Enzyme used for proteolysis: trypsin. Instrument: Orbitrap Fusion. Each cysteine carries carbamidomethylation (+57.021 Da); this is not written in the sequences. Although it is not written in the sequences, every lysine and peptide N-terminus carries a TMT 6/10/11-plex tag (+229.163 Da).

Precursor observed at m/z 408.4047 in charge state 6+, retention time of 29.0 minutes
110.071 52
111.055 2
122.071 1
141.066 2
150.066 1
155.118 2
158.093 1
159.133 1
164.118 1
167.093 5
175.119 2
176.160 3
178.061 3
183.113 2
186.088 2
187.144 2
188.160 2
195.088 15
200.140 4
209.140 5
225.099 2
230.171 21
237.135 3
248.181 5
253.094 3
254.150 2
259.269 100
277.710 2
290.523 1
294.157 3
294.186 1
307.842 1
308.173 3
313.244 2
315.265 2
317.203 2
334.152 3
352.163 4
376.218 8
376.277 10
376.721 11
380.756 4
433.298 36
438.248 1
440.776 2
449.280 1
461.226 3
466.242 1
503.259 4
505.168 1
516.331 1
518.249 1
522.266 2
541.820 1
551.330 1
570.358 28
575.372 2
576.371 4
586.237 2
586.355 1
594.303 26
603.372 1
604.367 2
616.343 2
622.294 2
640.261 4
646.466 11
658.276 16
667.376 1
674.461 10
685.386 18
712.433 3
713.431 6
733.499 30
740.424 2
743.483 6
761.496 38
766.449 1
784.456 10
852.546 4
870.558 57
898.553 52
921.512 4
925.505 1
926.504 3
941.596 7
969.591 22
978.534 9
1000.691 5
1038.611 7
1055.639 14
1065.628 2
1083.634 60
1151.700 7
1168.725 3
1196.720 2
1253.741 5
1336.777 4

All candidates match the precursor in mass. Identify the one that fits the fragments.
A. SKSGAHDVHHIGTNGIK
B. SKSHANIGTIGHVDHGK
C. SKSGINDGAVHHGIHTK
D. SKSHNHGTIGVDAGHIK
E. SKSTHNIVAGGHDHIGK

Choice B, SKSHANIGTIGHVDHGK.

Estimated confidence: firm, 99%
Fragment annotation:
* 110.071 = imm. H
* 158.093 = int AN-CO
* 167.093 = int GH-CO
* 186.088 = int AN
* 195.088 = int GH
* 209.140 = int HV-CO
* 225.099 = int SH
* 230.171 = cleaved tag
* 237.135 = int HV
* 253.094 = int DH
* 294.157 = int GHV
* 307.842 = y6+++
* 308.173 = int IGH
* 317.203 = b1+
* 352.163 = int HVD
* 376.277 = y1+
* 433.298 = y2+
* 440.776 = b4-H2O++
* 570.358 = y3+
* 616.343 = y10-H2O++
* 646.466 = a2+
* 667.376 = y4-H2O+
* 674.461 = b2+
* 685.386 = y4+
* 733.499 = a3+
* 743.483 = b3-H2O+
* 761.496 = b3+
* 766.449 = y5-H2O+
* 784.456 = y5+
* 870.558 = a4+
* 898.553 = b4+
* 921.512 = y6+
* 941.596 = a5+
* 969.591 = b5+
* 978.534 = y7+
* 1055.639 = a6+
* 1065.628 = b6-H2O+
* 1083.634 = b6+
* 1168.725 = a7+
* 1196.720 = b7+
* 1253.741 = b8+
* 1336.777 = b9-H2O+